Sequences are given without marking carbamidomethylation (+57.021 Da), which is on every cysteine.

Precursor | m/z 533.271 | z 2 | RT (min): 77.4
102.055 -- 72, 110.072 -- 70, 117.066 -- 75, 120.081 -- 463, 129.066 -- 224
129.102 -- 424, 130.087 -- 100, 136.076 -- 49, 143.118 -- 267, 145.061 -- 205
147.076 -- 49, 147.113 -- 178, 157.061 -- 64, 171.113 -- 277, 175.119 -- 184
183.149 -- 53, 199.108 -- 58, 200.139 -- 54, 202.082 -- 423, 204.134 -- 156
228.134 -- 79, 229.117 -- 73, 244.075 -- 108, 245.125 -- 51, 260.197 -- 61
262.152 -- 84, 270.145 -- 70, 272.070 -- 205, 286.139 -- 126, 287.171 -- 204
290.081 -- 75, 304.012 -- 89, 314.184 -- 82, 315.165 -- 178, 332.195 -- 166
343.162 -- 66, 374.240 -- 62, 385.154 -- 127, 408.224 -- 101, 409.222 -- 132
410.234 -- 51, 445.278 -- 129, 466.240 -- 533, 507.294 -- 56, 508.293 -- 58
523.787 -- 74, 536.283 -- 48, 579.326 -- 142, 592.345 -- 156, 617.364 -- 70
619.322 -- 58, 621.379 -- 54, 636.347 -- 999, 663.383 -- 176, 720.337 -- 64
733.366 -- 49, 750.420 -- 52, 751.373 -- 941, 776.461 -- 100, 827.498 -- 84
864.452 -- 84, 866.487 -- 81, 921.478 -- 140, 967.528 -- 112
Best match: SGGLDGLGFSR (confident)
Matched intensity: 59%; Bonds covered: 9 of 10; Protein: DNA polymerase III subunit alpha (HCCG_02021, A0ABN0BDN8); Protein's organism: Helicobacter cinaedi; Stretches of unproven order: S1-G2
Ions assigned: 636.347 (y6+) | 751.373 (y7+) | 466.240 (y4+) | 120.081 (imm(F)) | 202.082 (b3+) | 171.113 (internal GL) | 143.118 (internal GL-CO) | 145.061 (b2+) | 287.171 (a4+) | 175.119 (y1+) | 315.165 (b4+) | 579.326 (y5+) | 921.478 (y9+) | 409.222 (y3+) | 286.139 (internal GLD) | 262.152 (y2+) | 864.452 (y8+) | 228.134 (internal GGL) | 117.066 (a2+) | 229.117 (internal LD) | 343.162 (internal GGLD) | 619.322 (y6-NH3+) | 245.125 (y2-NH3+) | 733.366 (y7-H2O+)

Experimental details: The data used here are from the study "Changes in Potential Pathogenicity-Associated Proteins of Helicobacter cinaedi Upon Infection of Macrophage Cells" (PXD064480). Sample species: Helicobacter cinaedi CCUG 18818 = ATCC BAA-847. Sample conditions: strain: ATCC BAA-847. Enzyme used for proteolysis: trypsin. Which instrument? Q Exactive HF.